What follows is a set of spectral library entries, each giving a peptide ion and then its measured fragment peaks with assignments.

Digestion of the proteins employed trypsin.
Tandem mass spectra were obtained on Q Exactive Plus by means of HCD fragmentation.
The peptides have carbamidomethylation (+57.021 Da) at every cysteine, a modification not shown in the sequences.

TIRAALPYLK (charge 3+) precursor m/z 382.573
84.044 8
84.081 21 imm. K-NH3
86.096 100 imm. L/I
97.666 3
102.055 2
110.071 7
112.087 2 imm. R-NH3
115.086 2
120.080 17
129.102 24 y1-H2O
130.086 12 y1-NH3
132.080 2
136.075 8 imm. Y
143.117 12
147.112 19 y1
157.133 2
158.092 2
159.091 3
170.059 4
171.111 3
173.127 3
175.118 7
177.102 2
187.143 9 a2
199.179 3
201.122 3
215.139 2 b2
232.139 2
233.127 15 internal-PY-CO
242.184 4 y2-H2O
243.162 8
249.158 3
253.164 2
257.159 3 b5^2+
260.195 17 y2
260.659 12 y4^2+
261.122 19 internal-PY
270.190 2 internal-IR
299.704 6
358.252 2
360.688 4
371.240 4 b3
374.206 6 internal-LPY
401.717 19
412.262 3 internal-IRAA
414.279 2 a4
416.259 6
423.258 9 y3
429.291 2
436.229 2
442.275 6 b4
451.250 4
483.301 2
485.318 15 a5
493.798 3
495.300 2 b5-H2O
507.792 2
513.312 36 b5
515.325 2
520.310 16 y4
525.347 2
598.401 7 a6
626.395 6 b6
785.450 2
Confidence: 99%

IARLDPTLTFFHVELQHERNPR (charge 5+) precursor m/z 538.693
185.128 14 b2
185.164 9
187.143 20 internal-TL-CO
197.128 12 internal-TL-H2O
199.180 11
201.123 17
215.138 11 internal-TL
221.127 23 internal-TF-CO
223.107 10
233.095 19
242.149 9 internal-LQ
249.122 10 internal-TF
251.102 11
261.089 20
266.160 12
284.170 25
361.220 13
456.254 42 internal-ARLD
472.246 43 y11^3+
489.254 26
492.777 10
501.716 18
521.269 31 y12^3+
523.794 9
525.283 18 y8^2+
526.296 15
535.090 12 precursor-H2O^5+
535.288 17 precursor-NH3^5+
551.331 10 b5-H2O
569.338 79 b5
570.286 13 y13^3+
570.625 17 y13^3+ M+1
572.307 13
589.803 50 y9^2+
603.974 39 y14^3+
630.824 9 y10-NH3^2+
636.338 14
639.336 84 y10^2+
640.585 19
641.672 15 y15^3+
642.002 20 y15^3+ M+1
644.835 18
645.091 16
654.347 12
660.330 10
666.393 13 b6
689.358 49
699.352 15 y11-NH3^2+
707.865 76 y11^2+
742.339 25
749.428 20 b7-H2O
767.439 23 b7
770.423 12
781.399 54 y12^2+
788.427 100
792.412 9
853.374 12
854.933 35 y13^2+
863.445 40
871.384 31
905.457 30 y14^2+
927.966 19
977.501 14
1002.425 66
Confidence: 99%